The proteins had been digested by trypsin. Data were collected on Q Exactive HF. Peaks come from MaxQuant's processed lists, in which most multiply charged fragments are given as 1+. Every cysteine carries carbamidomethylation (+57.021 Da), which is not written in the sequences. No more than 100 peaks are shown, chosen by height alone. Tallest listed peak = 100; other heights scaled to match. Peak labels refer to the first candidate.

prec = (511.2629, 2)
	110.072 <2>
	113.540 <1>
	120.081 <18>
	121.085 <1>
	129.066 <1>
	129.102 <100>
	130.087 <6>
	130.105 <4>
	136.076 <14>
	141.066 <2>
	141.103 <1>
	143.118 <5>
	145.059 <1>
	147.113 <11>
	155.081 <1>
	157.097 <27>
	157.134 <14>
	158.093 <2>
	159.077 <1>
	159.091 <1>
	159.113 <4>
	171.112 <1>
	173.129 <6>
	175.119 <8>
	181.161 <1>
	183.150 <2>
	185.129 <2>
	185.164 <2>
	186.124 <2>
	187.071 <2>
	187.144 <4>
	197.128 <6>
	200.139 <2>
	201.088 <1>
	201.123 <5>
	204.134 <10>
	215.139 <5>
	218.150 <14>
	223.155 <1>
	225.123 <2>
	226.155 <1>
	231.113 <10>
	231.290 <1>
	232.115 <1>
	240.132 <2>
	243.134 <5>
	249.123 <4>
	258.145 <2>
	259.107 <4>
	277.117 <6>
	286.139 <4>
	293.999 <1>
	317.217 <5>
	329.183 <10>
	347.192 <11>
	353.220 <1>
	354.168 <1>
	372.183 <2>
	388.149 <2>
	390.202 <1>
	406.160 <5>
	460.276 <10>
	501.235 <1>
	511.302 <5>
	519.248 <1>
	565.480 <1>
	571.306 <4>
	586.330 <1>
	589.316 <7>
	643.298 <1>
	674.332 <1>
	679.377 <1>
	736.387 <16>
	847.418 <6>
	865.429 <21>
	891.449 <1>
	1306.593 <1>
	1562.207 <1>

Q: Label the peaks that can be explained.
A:
120.081 → imm(F)
121.085 → imm(F) isotope
129.102 → a_2
130.087 → y_1-NH3
130.105 → a_2 isotope
147.113 → y_1
157.097 → b_2
200.139 → y_2-H2O
201.088 → internal-EA
201.123 → y_2-NH3
215.139 → internal-EI-CO
218.150 → y_2
225.123 → internal-EI-H2O
243.134 → internal-EI
249.123 → internal-EF-CO
258.145 → a_3
259.107 → internal-EF-H2O
277.117 → internal-EF
286.139 → b_3
329.183 → y_3-H2O
347.192 → y_3
388.149 → internal-EFE-H2O
390.202 → internal-FEI
406.160 → internal-EFE
460.276 → y_4
519.248 → internal-EFEI
571.306 → y_5-H2O
589.316 → y_5
736.387 → y_6
847.418 → y_7-H2O
865.429 → y_7

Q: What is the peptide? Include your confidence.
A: GVEFEIEAK
P(correct): 0.99

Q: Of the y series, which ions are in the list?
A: y1, y2, y3, y4, y5, y6 and y7.

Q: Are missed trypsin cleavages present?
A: Count: 0.

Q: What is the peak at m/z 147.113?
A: That's y_1 at m/z 147.113, in other words the last residue (K), charge 1+.

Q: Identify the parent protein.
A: mRNA-capping enzyme subunit beta (VDGE_06742, A0A444RW36), residues 641 to 649; the same sequence is also encoded elsewhere (other genes: 1).